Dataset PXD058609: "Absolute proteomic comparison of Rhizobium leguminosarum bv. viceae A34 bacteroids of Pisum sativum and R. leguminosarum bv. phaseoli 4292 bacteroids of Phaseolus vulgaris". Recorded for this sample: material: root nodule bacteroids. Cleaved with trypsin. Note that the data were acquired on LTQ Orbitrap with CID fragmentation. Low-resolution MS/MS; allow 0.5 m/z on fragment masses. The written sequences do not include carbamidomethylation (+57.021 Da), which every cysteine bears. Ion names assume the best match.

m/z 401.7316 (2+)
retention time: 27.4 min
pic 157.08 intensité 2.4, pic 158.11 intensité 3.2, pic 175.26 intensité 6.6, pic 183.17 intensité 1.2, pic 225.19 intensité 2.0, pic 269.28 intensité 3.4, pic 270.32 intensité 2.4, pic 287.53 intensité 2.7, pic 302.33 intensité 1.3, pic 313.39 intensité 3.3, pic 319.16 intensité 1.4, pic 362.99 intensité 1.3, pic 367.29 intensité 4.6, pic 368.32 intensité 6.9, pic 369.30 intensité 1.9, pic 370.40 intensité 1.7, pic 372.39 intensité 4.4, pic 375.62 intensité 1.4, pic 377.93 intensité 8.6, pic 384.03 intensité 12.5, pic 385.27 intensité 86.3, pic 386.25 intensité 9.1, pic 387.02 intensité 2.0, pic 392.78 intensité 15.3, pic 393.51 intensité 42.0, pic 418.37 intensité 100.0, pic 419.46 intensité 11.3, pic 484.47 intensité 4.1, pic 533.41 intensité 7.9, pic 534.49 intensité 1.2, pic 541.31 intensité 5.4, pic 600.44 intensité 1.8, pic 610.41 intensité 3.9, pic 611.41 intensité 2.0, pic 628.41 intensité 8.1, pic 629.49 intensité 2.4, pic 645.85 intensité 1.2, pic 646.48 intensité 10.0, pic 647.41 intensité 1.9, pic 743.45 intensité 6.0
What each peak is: {"158.11": "y(1)-NH3", "175.26": "y(1)", "270.32": "b(2)", "367.29": "b(3)-H2O", "368.32": "b(3)-NH3", "369.30": "b(3)-NH3 13C", "385.27": "b(3)", "386.25": "b(3) 13C", "392.78": "precursor-H2O++", "418.37": "y(4)", "419.46": "y(4) 13C", "484.47": "b(4)", "533.41": "y(5)", "534.49": "y(5) 13C", "541.31": "b(5)", "610.41": "b(6)-H2O", "628.41": "b(6)", "646.48": "y(6)", "647.41": "y(6) 13C"}
Peptide: RIDVGSR
Match confidence: secure, 99%
Mods: none; Calculated mass: 801.4457 Da; Mass error: +3.7 ppm; Source protein: RidA family protein (E0H31_25135, A0A8G2MNP2); Protein's organism: Rhizobium leguminosarum